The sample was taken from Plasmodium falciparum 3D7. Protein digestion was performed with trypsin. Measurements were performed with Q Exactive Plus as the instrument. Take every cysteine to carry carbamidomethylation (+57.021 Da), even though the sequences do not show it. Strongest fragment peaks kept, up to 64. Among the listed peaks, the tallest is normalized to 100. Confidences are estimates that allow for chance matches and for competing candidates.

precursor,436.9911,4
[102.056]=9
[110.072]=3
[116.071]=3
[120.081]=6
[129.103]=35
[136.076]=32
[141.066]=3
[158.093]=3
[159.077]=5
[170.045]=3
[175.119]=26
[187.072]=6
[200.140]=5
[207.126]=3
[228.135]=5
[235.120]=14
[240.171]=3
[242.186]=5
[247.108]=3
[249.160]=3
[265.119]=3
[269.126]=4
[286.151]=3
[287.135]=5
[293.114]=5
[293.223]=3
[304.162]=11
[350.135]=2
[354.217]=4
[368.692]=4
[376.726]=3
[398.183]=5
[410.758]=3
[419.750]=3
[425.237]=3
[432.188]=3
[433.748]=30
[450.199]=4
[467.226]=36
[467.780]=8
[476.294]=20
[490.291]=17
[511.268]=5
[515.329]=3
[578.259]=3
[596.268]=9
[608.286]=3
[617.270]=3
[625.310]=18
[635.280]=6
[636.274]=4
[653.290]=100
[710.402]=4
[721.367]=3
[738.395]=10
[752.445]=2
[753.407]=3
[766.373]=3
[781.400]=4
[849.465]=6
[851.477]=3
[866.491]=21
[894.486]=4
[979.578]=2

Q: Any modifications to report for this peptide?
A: No, none.

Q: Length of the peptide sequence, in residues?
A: Its length is 14 residues.

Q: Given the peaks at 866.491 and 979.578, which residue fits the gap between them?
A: Delta = 113.087; match: leucine or isoleucine (L/I) (residue mass 113.084).

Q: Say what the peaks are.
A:
653.290,y5
467.226,y3
136.076,immonium Y
433.748,b7(2+)
175.119,y1
866.491,b7
476.294,b4
625.310,int(PHYLN)
490.291,b8(2+)
235.120,int(PH)
304.162,y2
738.395,int(PHYLNI)
102.056,immonium E
596.268,y4
187.072,int(GE)
849.465,b7-NH3
635.280,y5-H2O
159.077,int(GE-CO)
242.186,b2
398.183,int(PHY)
293.114,int(EY)
287.135,y2-NH3
200.140,int(LN-CO)
228.135,int(LN)
511.268,int(PHYL)
450.199,y3-NH3
766.373,y6
158.093,y1-NH3
425.237,b7-NH3(2+)
578.259,y4-H2O
286.151,y2-H2O
376.726,b6(2+)
265.119,int(EY-CO)
110.072,immonium H
207.126,int(PH-CO)
752.445,b6
979.578,b8
350.135,int(GEY)

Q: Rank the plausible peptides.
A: LKPHYLNILGEYER (confidence 0.98)

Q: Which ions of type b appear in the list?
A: b2, b4, b6, b7 and b8.

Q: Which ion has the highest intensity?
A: Peak m/z 653.290 -> y5: the last 5 residues (GEYER), charge 1+.

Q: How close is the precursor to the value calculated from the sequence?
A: Theoretical m/z 436.9900; mass error +2.6 ppm.

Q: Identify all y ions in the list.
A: y1, y2, y3, y4, y5 and y6.